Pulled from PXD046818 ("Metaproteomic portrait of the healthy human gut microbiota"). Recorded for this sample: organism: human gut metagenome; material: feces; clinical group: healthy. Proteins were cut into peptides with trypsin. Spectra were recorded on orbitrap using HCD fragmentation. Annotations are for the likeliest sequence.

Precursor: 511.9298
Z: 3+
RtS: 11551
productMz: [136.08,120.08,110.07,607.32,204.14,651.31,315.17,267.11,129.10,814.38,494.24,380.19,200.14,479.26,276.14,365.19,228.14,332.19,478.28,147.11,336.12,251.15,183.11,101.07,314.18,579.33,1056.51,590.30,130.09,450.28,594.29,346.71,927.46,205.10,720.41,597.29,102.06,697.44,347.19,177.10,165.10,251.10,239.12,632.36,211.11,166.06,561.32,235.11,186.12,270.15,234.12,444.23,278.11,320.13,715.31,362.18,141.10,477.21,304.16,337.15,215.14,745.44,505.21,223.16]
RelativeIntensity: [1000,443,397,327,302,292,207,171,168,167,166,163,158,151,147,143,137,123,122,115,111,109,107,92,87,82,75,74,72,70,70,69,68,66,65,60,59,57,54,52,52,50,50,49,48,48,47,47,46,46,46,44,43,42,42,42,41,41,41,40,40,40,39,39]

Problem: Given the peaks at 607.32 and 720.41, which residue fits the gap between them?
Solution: It works out to 113.09, which fits leucine or isoleucine (L/I) (residue mass 113.08).

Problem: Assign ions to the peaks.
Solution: 101.07 imm. Q, 102.06 imm. E, 110.07 imm. H, 120.08 imm. F, 129.10 y1-H2O, 130.09 y1-NH3, 136.08 imm. Y, 147.11 y1, 186.12 y2-H2O, 200.14 a2, 204.14 y2, 211.11 b2-NH3, 223.16 int LH-CO, 228.14 b2, 239.12 int HE-CO, 251.15 int LH, 267.11 int HE, 276.14 int FQ, 304.16 b5(2+), 314.18 y3-H2O, 315.17 y3-NH3, 320.13 int GDF, 332.19 y3, 336.12 int YGD, 362.18 int LHE-H2O, 365.19 int NLH, 380.19 int LHE, 450.28 a4, 478.28 b4, 479.26 y4, 494.24 int NLHE, 579.33 a5, 590.30 b5-NH3, 594.29 y5, 597.29 y10(2+), 607.32 b5, 651.31 y6, 720.41 b6, 814.38 y7, 927.46 y8, 1056.51 y9

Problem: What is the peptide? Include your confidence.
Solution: LNLHEIYGDFQGK
Estimated confidence: confident
Competing matches: n/a

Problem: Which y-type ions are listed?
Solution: y1, y2, y3, y4, y5, y6, y7, y8, y9 and y10.

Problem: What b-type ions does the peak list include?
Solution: b2, b4, b5 and b6.

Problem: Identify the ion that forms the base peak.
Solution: The peak at m/z 136.08 is imm. Y: the immonium ion of tyrosine.

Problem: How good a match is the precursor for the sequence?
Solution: m/z (calc) = 511.9281; error = +3.4 ppm.